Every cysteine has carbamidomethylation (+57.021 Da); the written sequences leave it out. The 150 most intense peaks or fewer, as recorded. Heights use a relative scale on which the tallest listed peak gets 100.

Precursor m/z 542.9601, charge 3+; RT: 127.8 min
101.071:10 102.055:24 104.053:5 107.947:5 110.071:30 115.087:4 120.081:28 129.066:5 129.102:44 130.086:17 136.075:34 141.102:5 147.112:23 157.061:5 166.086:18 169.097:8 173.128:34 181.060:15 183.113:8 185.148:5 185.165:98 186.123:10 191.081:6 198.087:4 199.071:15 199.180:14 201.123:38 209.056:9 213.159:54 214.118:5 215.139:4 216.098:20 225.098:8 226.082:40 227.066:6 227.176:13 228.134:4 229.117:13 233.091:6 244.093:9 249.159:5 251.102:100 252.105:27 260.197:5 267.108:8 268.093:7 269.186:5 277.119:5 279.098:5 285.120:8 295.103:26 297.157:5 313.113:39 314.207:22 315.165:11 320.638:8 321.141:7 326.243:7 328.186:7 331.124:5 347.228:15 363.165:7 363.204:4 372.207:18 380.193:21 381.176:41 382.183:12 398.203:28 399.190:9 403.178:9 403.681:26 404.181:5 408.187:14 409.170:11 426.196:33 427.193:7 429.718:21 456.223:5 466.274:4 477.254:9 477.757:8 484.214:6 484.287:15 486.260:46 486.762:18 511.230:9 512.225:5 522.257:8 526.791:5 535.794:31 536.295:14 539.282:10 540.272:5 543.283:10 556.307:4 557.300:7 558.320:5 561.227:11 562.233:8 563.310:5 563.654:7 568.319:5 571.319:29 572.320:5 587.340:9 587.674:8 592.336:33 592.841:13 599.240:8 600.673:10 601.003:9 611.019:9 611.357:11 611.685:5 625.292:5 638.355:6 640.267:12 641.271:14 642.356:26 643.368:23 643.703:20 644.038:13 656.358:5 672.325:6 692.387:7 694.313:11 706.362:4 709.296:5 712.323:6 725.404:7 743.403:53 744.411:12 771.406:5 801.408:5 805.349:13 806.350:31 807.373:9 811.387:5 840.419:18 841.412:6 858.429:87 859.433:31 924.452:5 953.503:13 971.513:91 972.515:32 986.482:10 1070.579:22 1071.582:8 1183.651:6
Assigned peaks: {"185.17": "internal LV-CO", "971.51": "y9", "858.43": "y8", "213.16": "internal LV", "743.40": "y7", "486.26": "y9 2+", "129.10": "y1-H2O", "226.08": "b2-H2O", "313.11": "b3-H2O", "201.12": "internal SL", "173.13": "internal SL-CO", "592.34": "y11 2+", "426.20": "b4-H2O", "972.52": "y9 iso1", "859.43": "y8 iso1", "535.79": "y10 2+", "110.07": "immonium H", "571.32": "y5", "642.36": "y6", "102.06": "a1", "147.11": "y1", "314.21": "internal SLL", "1070.58": "y10", "429.72": "y8 2+", "216.10": "a2", "840.42": "y8-H2O", "372.21": "y7 2+", "486.76": "y9 2+ iso1", "130.09": "y1-NH3", "484.29": "y4", "347.23": "y3", "199.18": "internal LL-CO", "536.30": "y10 2+ iso1", "953.50": "y9-H2O", "227.18": "internal LL", "229.12": "internal LD", "592.84": "y11 2+ iso1", "744.41": "y7 iso1", "315.17": "internal NSL", "539.28": "b5-H2O", "477.25": "y9-H2O 2+", "244.09": "b2", "225.10": "internal SH", "477.76": "y9-H2O 2+ iso1", "183.11": "internal SL-H2O", "1071.58": "y10 iso1", "692.39": "y13 2+", "326.24": "internal LLV", "328.19": "internal VLD", "227.07": "b2-NH3", "638.36": "b6-H2O", "331.12": "b3", "656.36": "b6", "526.79": "y10-H2O 2+", "260.20": "y2", "297.16": "internal NSL-H2O", "572.32": "y5 iso1", "363.20": "y7-H2O 2+", "466.27": "y4-H2O"}
Call: ENSLLVLDTASHSIK
Confidence: 99%
PTMs: none | Precursor error: -2.4 ppm | Protein: E3 ubiquitin-protein ligase NHLRC1 (NHLRC1, Q6VVB1) | Location: 374-388 | Precursor neutral mass: 1625.858 Da | Order taken from the database: E1-N2

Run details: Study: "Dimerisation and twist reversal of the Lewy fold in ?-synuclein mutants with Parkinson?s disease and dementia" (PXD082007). Sample source (organism): Homo sapiens. Protease for the digest: trypsin. Dissociation method: HCD.